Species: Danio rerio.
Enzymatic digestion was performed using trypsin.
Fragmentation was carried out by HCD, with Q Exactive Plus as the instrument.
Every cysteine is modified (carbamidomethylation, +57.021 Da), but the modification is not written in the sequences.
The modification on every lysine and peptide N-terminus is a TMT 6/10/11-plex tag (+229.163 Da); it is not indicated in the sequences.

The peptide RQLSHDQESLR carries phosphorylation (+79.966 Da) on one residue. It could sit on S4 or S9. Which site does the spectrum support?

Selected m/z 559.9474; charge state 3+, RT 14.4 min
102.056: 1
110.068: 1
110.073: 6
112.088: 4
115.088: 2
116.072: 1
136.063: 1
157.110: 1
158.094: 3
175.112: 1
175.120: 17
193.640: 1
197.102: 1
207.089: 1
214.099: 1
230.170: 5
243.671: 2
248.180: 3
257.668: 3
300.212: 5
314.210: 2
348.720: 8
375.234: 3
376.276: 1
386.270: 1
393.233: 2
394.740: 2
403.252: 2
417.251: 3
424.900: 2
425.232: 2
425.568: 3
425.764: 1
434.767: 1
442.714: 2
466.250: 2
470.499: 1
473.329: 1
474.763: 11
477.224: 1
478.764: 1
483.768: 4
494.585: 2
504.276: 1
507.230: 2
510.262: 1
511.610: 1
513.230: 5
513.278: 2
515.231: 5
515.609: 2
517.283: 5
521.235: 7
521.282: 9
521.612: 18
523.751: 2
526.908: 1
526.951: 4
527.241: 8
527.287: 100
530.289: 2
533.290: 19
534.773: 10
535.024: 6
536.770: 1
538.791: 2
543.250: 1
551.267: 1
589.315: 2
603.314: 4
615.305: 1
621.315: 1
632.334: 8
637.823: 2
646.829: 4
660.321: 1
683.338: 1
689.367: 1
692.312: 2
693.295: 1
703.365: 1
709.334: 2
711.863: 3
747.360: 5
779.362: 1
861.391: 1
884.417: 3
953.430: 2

The modification resides on S4; written in full, RQLS[Phospho]HDQESLR. The evidence from y3 at 375.234, y5 at 632.334 and y6 at 747.360 fits S4 and not S9.

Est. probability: 0.99
Annotation:
102.056  immonium E
110.073  immonium H
112.088  immonium R-NH3
157.110  y1-H2O
158.094  y1-NH3
175.120  y1
193.640  b1²⁺
230.170  intact tag
257.668  b2²⁺
314.210  b3²⁺
348.720  b4-H3PO4²⁺
375.234  y3
386.270  b1
417.251  b5-H3PO4²⁺
442.714  y7²⁺
474.763  b6-H3PO4²⁺
477.224  y8-H3PO4²⁺
504.276  y4
523.751  b6²⁺
527.287  parent-H3PO4³⁺
538.791  b7-H3PO4²⁺
603.314  b8-H3PO4²⁺
615.305  y5-NH3
632.334  y5
646.829  b9-H3PO4²⁺
703.365  b10-H3PO4²⁺
747.360  y6
884.417  y7